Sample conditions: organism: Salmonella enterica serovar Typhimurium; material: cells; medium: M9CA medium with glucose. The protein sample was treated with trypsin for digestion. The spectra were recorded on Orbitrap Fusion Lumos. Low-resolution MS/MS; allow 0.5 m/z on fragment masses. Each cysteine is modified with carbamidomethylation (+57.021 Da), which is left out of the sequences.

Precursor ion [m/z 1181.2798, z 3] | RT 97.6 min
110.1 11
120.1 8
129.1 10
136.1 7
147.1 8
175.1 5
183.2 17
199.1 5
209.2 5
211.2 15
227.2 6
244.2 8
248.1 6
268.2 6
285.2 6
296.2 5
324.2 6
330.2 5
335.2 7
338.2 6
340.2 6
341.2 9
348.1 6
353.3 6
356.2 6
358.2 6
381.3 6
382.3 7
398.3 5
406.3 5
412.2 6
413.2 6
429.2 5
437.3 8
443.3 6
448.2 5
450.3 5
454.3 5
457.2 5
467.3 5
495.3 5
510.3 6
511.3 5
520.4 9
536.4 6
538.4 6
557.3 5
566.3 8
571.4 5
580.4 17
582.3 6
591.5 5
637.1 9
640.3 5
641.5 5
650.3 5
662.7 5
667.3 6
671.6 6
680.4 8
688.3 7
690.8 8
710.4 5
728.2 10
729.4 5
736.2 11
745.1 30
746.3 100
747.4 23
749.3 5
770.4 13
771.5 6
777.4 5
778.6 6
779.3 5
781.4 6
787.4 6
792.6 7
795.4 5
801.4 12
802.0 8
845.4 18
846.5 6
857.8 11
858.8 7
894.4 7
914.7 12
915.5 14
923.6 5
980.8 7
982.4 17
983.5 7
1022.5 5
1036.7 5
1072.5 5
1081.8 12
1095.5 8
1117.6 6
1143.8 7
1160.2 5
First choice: LPLGNATQVQHLSELLNMSDVVSLHVPENASTK [0.99]
Mods: none
Calculated monoisotopic mass: 3540.8246 Da
Error: -2.0 ppm
Explained intensity: 55%
Backbone bonds with an ion: 26 of 32
Residues whose order the peaks leave open: L1-P2, M18-D20, V21-S23, P27-E28
Explained peaks: 147.1 = y1, 248.1 = y2, 335.2 = y3, 406.3 = y4, 520.4 = y5, 746.3 = y7, 845.4 = y8, 982.4 = y9, 1095.5 = y10, 690.8 = y13++, 914.7 = y17++, 211.2 = b2, 324.2 = b3, 381.3 = b4, 495.3 = b5, 566.3 = b6, 667.3 = b7, 795.4 = b8, 894.4 = b9, 1022.5 = b10, 580.4 = b11++, 637.1 = b12++, 680.4 = b13++, 745.1 = b14++, 801.4 = b15++, 915.5 = b17++, 1081.8 = b20++, 129.1 = y1-H2O, 650.3 = b7-NH3, 777.4 = b8-H2O, 183.2 = a2, 296.2 = a3, 857.8 = y16++ or b16++, 110.1 = H immonium, 747.4 = y7 M+1, 846.5 = y8 M+1, 983.5 = y9 M+1